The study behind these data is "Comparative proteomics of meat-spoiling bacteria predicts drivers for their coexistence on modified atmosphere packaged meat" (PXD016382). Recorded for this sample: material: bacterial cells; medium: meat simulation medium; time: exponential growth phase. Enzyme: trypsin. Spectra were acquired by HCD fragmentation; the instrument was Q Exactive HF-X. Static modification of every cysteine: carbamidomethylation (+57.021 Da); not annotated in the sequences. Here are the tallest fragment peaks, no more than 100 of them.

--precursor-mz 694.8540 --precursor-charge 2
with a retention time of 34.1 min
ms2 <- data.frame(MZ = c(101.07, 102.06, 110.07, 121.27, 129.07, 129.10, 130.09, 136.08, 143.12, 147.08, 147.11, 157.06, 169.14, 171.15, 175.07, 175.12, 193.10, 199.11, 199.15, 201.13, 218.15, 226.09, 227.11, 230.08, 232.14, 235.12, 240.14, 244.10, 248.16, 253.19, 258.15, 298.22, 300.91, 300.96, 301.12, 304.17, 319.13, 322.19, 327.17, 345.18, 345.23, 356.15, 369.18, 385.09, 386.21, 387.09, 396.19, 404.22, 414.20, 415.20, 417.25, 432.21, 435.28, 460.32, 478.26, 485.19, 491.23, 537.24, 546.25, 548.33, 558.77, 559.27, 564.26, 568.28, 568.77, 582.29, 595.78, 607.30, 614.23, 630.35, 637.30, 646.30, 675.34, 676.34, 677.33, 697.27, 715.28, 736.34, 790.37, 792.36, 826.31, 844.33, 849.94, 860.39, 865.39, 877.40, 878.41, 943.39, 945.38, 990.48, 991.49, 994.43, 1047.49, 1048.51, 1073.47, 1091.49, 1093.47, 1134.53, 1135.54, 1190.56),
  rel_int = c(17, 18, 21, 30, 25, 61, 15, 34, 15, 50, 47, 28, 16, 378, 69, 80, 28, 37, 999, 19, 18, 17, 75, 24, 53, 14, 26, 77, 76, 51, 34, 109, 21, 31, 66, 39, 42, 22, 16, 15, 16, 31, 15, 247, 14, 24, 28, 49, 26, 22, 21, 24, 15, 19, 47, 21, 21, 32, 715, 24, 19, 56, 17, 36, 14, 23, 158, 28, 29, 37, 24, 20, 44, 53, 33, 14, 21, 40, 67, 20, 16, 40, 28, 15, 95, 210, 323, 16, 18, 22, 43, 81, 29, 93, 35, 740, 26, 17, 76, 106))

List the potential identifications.
VVVPEEEETETK
Confidence in the match: almost certain

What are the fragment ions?
  102.06 Imm-E
  129.10 y1-H2O
  130.09 y1-NH3
  147.11 y1
  171.15 a2
  199.11 internal PE-CO
  199.15 b2
  227.11 internal PE
  248.16 y2
  298.22 b3
  356.15 internal PEE
  478.26 y4
  485.19 internal PEEE
  537.24 y9-H2O++
  546.25 y9++
  595.78 y10++
  607.30 y5
  614.23 internal PEEEE
  715.28 internal PEEEET
  736.34 y6
  865.39 y7
  994.43 y8
  1073.47 y9-H2O
  1091.49 y9
  1190.56 y10

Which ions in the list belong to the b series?
b2 and b3.

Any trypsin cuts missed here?
Zero missed sites.